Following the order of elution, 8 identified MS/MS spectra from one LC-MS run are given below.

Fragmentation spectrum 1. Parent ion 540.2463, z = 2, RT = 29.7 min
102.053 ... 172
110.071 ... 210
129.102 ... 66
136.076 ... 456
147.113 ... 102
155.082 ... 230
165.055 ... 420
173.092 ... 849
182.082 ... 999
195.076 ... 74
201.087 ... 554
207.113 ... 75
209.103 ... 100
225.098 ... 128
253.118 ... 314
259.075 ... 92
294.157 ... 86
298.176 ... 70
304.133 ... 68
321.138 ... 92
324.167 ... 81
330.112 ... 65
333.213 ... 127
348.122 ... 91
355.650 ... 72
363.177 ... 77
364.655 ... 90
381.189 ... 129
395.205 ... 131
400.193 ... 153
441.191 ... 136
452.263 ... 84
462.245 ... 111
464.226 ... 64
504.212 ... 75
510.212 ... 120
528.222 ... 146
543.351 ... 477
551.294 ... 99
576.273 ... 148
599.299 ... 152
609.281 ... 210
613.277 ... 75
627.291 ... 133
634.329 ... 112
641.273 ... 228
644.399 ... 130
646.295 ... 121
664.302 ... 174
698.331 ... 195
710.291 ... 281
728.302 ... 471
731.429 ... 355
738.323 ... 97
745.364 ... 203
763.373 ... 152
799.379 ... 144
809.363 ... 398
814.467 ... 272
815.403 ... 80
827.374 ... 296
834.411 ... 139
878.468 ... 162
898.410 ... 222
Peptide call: AEM[Oxidation]GVHSVAY
Confidence: near certain
Also possible: none close
PTMs: oxidation on M3
Formula: C46H70N12O16S
Precursor mass error: +2.5 ppm
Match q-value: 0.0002
Neutral mass: 1078.478 Da
Peaks accounted for: 110.071: imm H, 136.076: imm Y, 173.092: a2, 182.082: y1, 201.087: b2, 225.098: int HS, 253.118: y2, 294.157: int GVH, 304.133: int M[Oxidation]GV, 321.138: b6++, 324.167: int VHS, 330.112: b3-H2O, 348.122: b3, 355.650: b7-H2O++, 364.655: b7++, 381.189: int GVHS, 395.205: int HSVA, 441.191: int M[Oxidation]GVH, 504.212: b5, 576.273: y5, 613.277: a6, 641.273: b6, 664.302: b7-CH4SO, 710.291: b7-H2O, 728.302: b7, 763.373: b8-CH4SO, 799.379: a8, 809.363: b8-H2O, 815.403: y8-CH4SO, 827.374: b8, 834.411: b9-CH4SO, 898.410: b9
Probable second peptide in the scan: AEM[Oxidation]STPLSVK, 2+, precursor 539.78. Ions: 147.113: y1, 333.213: y3, 543.351: y5, 644.399: y6, 731.429: y7, 878.468: y8

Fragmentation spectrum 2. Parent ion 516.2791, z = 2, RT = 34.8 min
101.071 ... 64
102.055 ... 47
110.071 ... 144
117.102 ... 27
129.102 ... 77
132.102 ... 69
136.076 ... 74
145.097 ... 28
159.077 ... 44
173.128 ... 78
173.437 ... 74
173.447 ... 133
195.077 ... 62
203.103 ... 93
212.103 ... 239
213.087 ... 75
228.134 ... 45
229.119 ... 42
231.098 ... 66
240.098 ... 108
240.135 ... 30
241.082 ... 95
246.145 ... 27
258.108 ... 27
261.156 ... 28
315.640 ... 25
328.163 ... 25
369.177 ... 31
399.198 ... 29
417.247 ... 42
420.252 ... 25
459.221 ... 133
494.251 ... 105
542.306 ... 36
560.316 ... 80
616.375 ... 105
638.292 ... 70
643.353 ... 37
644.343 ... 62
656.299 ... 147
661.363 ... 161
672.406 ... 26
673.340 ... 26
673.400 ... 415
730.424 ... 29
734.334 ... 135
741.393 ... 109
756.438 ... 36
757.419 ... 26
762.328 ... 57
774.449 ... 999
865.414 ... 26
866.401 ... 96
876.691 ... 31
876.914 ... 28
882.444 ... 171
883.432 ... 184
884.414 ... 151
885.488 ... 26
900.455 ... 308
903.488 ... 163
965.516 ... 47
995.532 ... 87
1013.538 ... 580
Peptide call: QETGTRINI
Confidence: near certain
Also possible: none close
PTMs: none
Formula: C42H74N14O16
Precursor mass error: +2.8 ppm
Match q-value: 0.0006
Neutral mass: 1030.544 Da
Peaks accounted for: 101.071: a1, 102.055: imm E, 132.102: y1, 159.077: int TG, 203.103: int ET-CO, 213.087: int ET-H2O, 228.134: y2-H2O, 229.119: y2-NH3, 231.098: int ET, 240.098: b2-H2O, 241.082: b2-NH3, 246.145: y2, 258.108: b2, 328.163: b6-H2O++, 616.375: y5, 656.299: b6-NH3, 673.400: y6, 756.438: y7-H2O, 757.419: y7-NH3, 774.449: y7, 882.444: b8-H2O, 883.432: b8-NH3, 885.488: y8-H2O, 900.455: b8, 903.488: y8

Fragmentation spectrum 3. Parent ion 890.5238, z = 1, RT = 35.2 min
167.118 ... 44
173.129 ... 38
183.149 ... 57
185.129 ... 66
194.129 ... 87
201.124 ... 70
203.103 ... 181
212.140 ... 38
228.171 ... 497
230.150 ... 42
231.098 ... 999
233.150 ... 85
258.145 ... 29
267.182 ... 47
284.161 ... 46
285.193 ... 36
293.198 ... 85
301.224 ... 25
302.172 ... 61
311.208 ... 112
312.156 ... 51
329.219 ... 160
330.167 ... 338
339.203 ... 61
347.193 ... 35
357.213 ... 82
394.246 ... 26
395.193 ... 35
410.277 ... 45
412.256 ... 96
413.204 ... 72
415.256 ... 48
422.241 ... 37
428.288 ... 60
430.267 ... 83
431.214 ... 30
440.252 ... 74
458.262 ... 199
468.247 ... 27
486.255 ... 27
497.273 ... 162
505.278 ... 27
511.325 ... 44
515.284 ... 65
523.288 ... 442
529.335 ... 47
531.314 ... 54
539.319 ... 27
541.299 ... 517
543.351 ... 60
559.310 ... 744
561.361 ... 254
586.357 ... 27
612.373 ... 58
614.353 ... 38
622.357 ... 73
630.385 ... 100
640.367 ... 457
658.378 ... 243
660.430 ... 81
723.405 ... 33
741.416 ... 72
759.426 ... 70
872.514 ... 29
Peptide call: TEVKTVTI
Confidence: near certain
Also possible: none close
PTMs: none
Formula: C39H71N9O14
Precursor mass error: +5.0 ppm
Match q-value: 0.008
Neutral mass: 889.517 Da
Peaks accounted for: 173.129: int TV-CO, 201.124: int TV, 203.103: a2, 212.140: int KT-H2O, 228.171: int VK, 230.150: int KT, 231.098: b2, 233.150: y2, 302.172: a3, 311.208: int VKT-H2O, 329.219: int VKT, 330.167: b3, 339.203: int EVK-H2O, 357.213: int EVK, 415.256: y4-H2O, 428.288: int VKTV, 430.267: a4, 440.252: b4-H2O, 458.262: b4, 531.314: a5, 541.299: b5-H2O, 543.351: y5-H2O, 559.310: b5, 561.361: y5, 630.385: a6, 640.367: b6-H2O, 658.378: b6, 660.430: y6, 741.416: b7-H2O, 759.426: b7, 872.514: p-H2O

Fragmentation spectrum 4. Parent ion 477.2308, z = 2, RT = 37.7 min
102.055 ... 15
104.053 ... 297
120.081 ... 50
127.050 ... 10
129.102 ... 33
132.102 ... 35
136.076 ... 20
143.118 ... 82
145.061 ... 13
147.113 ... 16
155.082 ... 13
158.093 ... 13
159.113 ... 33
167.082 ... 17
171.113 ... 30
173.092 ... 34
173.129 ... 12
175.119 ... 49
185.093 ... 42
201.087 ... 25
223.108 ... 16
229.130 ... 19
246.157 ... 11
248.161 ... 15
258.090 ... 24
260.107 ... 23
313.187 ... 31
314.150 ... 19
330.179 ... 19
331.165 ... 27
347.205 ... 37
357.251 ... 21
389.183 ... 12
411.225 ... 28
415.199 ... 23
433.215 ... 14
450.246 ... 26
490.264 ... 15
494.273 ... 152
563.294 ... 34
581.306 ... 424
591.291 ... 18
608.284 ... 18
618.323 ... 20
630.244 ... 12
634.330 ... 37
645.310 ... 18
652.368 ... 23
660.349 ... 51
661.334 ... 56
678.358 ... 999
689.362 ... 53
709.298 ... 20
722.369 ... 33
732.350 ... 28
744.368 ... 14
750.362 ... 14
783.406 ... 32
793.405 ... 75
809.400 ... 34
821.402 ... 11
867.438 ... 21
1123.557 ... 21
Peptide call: GSMPSFTAR
Confidence: near certain
Also possible: none close
PTMs: none
Formula: C40H64N12O13S
Precursor mass error: +3.6 ppm
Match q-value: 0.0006
Neutral mass: 952.447 Da
Peaks accounted for: 104.053: imm M, 120.081: imm F, 127.050: b2-H2O, 145.061: b2, 155.082: int TA-H2O, 158.093: y1-NH3, 167.082: int PS-H2O, 173.092: int TA, 175.119: y1, 185.093: int PS, 229.130: y2-NH3, 246.157: y2, 258.090: b3-H2O, 330.179: y3-NH3, 347.205: y3, 494.273: y4, 563.294: y5-H2O, 581.306: y5, 660.349: y6-H2O, 661.334: y6-NH3, 678.358: y6, 809.400: y7

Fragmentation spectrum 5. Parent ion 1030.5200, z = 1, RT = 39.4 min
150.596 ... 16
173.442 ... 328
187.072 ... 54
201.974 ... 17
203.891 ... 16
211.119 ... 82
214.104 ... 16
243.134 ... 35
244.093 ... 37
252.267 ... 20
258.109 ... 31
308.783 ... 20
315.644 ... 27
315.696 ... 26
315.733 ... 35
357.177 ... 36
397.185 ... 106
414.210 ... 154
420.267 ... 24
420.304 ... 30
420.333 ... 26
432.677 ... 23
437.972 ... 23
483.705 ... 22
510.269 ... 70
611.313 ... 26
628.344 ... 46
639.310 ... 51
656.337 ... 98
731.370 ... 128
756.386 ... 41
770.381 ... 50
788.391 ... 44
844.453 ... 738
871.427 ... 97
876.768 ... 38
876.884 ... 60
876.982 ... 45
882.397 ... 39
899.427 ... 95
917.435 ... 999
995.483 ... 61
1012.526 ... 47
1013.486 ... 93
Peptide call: GEARLENEI
Confidence: near certain
Also possible: none close
PTMs: none
Formula: C42H71N13O17
Precursor mass error: +3.5 ppm
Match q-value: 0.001
Neutral mass: 1029.513 Da
Peaks accounted for: 187.072: b2, 243.134: y2-H2O, 258.109: b3, 357.177: y3-H2O, 397.185: b4-NH3, 414.210: b4, 510.269: b5-NH3, 628.344: a6, 639.310: b6-NH3, 656.337: b6, 756.386: y6-NH3, 770.381: b7, 844.453: y7, 871.427: a8, 882.397: b8-NH3, 899.427: b8, 1013.486: p-NH3

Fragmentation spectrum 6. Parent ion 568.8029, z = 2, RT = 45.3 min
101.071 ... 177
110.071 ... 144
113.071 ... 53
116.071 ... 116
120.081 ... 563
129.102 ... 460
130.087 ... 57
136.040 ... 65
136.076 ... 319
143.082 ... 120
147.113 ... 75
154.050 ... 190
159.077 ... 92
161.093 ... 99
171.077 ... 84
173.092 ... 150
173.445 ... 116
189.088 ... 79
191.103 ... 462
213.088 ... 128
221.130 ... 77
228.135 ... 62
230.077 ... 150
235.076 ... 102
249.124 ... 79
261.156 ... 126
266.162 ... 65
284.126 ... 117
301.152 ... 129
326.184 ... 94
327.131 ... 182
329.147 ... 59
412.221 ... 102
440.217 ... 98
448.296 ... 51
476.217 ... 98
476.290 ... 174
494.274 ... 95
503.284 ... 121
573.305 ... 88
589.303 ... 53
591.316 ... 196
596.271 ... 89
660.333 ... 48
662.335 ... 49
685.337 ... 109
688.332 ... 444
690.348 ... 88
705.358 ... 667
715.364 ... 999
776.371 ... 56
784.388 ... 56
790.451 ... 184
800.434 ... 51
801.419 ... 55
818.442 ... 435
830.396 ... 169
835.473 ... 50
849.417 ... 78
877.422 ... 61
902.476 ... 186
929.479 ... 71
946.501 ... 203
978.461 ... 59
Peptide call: KTFVDNIQTA
Confidence: near certain
Also possible: none close
PTMs: none
Formula: C50H81N13O17
Precursor mass error: +3.4 ppm
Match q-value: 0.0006
Neutral mass: 1135.591 Da
Peaks accounted for: 101.071: imm Q, 120.081: imm F, 173.092: y2-H2O, 191.103: y2, 301.152: y3-H2O, 329.147: int VDN, 448.296: a4, 476.217: int FVDN, 476.290: b4, 573.305: b5-H2O, 591.316: b5, 688.332: b6-NH3, 705.358: b6, 790.451: a7, 800.434: b7-H2O, 801.419: b7-NH3, 818.442: b7, 929.479: b8-NH3, 946.501: b8

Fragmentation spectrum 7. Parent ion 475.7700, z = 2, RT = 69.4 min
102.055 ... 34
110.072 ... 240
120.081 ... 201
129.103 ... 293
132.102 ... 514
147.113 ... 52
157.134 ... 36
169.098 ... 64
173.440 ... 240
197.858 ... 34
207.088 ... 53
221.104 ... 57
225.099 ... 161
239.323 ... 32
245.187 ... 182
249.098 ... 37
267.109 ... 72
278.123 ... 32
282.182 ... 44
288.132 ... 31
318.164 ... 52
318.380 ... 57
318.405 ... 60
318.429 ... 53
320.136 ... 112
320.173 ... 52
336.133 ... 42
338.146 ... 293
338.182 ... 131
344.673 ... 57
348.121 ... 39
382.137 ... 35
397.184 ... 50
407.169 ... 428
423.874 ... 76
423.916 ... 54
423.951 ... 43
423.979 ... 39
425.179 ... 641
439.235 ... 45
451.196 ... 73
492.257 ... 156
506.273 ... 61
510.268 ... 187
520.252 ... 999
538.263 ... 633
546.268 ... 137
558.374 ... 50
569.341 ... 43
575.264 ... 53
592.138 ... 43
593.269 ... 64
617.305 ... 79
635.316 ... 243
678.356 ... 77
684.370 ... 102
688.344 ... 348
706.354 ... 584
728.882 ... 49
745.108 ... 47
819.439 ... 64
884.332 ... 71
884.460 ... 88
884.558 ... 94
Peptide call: AEHSLPALI
Confidence: near certain
Also possible: none close
PTMs: none
Formula: C43H71N11O13
Precursor mass error: +2.3 ppm
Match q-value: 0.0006
Neutral mass: 949.525 Da
Peaks accounted for: 102.055: imm E, 110.072: imm H, 132.102: y1, 169.098: int PA, 207.088: int HS-H2O, 225.099: int HS, 245.187: y2, 249.098: int EH-H2O, 267.109: int EH, 282.182: int LPA, 318.164: b6++, 320.136: b3-H2O, 320.173: int HSL-H2O, 338.146: b3, 338.182: int HSL, 344.673: b7-H2O++, 397.184: a4, 407.169: b4-H2O, 425.179: b4, 510.268: a5, 520.252: b5-H2O, 538.263: b5, 617.305: b6-H2O, 635.316: b6, 678.356: a7, 688.344: b7-H2O, 706.354: b7, 819.439: b8

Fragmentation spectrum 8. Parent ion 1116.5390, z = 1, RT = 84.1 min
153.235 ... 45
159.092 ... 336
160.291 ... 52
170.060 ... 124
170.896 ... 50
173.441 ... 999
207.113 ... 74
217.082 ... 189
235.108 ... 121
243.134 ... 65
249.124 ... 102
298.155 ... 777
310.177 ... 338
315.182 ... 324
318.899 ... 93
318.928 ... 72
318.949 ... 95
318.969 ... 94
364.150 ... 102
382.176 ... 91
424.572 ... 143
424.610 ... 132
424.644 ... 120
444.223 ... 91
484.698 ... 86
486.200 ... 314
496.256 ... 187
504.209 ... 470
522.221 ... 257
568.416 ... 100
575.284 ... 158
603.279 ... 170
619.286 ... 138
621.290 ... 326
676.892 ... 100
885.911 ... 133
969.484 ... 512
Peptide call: SEFTGVWKY
Confidence: near certain
Also possible: none close
PTMs: none
Formula: C54H73N11O15
Precursor mass error: +2.7 ppm
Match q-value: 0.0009
Neutral mass: 1115.532 Da
Peaks accounted for: 159.092: imm W, 217.082: b2, 310.177: y2, 364.150: b3, 444.223: int TGVW, 496.256: y3, 504.209: b5-H2O, 522.221: b5, 603.279: b6-H2O, 621.290: b6

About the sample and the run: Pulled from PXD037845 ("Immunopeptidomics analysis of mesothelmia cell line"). The origin of the sample is Homo sapiens. These peptides were analyzed without prior protease digestion. The instrument in this experiment was Orbitrap Fusion.